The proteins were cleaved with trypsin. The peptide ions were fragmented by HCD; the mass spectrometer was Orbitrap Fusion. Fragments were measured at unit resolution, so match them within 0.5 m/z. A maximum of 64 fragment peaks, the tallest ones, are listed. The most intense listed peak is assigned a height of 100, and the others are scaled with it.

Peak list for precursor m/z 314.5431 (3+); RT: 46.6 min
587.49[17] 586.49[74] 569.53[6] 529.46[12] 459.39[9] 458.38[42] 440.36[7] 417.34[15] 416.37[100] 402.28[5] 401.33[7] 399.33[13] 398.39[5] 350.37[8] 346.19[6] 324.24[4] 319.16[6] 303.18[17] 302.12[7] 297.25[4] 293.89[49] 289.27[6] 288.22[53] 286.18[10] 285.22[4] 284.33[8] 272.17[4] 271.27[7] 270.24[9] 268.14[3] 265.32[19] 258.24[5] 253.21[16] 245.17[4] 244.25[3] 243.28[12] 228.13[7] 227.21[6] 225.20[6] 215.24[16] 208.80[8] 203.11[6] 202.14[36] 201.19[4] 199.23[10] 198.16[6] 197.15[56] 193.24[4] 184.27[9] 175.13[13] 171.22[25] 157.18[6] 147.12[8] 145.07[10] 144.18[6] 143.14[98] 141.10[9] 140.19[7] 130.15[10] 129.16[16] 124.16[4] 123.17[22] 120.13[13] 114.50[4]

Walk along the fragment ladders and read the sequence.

The precursor's neutral mass is 940.607 Da, given m/z 314.5431 and charge 3+.

The y ions, taken from the C-terminus, build up from water plus a proton (19.018):
y1 147.12: +128.10 = K/Q
y2 303.18: +156.06 = R
y3 416.37: +113.19 = L/I
y4 529.46: +113.09 = L/I
y5 586.49: +57.03 = G
Last y ion to MH+: 355.12 = an unresolved gap

Putting the steps together: [gap 355.12]GLLR(K/Q). This is not a full sequence. Read L as L or I.

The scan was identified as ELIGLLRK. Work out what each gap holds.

355.12 Da is ELI, whose residues add up to 355.211.
Its calculated mass is 940.607 Da, and the precursor gives 940.607.

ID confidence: 99%
Peak labels:
416.37: y3
586.49: y5
293.89: y5 2+
265.32: y4 2+
587.49: y5 iso1
303.18: y2
215.24: a2
129.16: y1-H2O
417.34: y3 iso1
399.33: y3-NH3
529.46: y4
243.28: b2
147.12: y1
350.37: y6 2+
225.20: b2-H2O